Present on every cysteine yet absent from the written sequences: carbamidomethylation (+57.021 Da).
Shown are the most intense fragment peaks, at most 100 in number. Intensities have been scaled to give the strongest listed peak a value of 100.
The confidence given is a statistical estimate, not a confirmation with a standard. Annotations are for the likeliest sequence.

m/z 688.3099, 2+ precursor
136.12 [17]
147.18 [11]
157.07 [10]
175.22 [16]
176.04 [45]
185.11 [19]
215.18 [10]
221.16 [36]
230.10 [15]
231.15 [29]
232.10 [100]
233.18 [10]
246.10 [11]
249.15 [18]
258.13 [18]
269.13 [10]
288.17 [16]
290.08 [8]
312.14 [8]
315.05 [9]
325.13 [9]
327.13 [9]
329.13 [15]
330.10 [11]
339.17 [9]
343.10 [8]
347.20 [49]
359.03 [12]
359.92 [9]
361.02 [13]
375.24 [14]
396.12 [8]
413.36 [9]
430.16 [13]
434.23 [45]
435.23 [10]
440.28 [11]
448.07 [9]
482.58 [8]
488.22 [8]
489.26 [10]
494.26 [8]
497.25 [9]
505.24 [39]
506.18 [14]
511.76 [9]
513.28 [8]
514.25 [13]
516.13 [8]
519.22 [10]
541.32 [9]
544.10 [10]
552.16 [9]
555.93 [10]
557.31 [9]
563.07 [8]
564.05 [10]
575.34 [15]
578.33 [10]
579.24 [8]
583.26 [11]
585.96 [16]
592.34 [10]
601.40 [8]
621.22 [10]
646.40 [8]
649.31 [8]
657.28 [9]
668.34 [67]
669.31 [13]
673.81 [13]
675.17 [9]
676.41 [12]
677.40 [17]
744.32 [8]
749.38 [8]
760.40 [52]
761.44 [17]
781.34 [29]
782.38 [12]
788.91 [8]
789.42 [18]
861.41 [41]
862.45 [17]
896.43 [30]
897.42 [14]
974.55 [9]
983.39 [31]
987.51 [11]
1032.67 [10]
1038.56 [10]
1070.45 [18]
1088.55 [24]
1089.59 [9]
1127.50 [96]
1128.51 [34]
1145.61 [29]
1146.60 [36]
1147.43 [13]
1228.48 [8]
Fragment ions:
- 175.22: y1
- 232.10: y2
- 347.20: y3
- 434.23: y4
- 505.24: y5
- 668.34: y6
- 781.34: y7
- 896.43: y8
- 983.39: y9
- 1070.45: y10
- 1127.50: y11
- 1228.48: y12
- 249.15: b2
- 157.07: y1-H2O
- 329.13: y3-H2O
- 488.22: y5-NH3
- 231.15: b2-H2O
- 288.17: b3-H2O
- 375.24: b4-H2O
- 221.16: a2
- 136.12: Y immonium
- 435.23: y4 iso1
- 506.18: y5 iso1
- 669.31: y6 iso1
- 782.38: y7 iso1
- 897.42: y8 iso1
- 1128.51: y11 iso1
Match: FTGSSDLYASN[Deamidated]GR
Conf.: confident, 98%
Lower-ranked matches: nothing close
Mods: deamidation on N11
Precursor error: +0.1 ppm
Bonds covered: 12 of 12
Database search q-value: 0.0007
Source protein: Glycogen debranching enzyme GlgX (Tery_3430, Q10Z01)
Location: 432-444
Residues whose order the peaks leave open: none

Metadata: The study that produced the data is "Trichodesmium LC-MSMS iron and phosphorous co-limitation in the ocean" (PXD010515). Source organism: Trichodesmium erythraeum IMS101. Conditions of this sample: strain: IMS101. Protease: trypsin. Mass spectrometer used: Orbitrap Fusion. Fragments were measured at unit resolution, so match them within 0.5 m/z.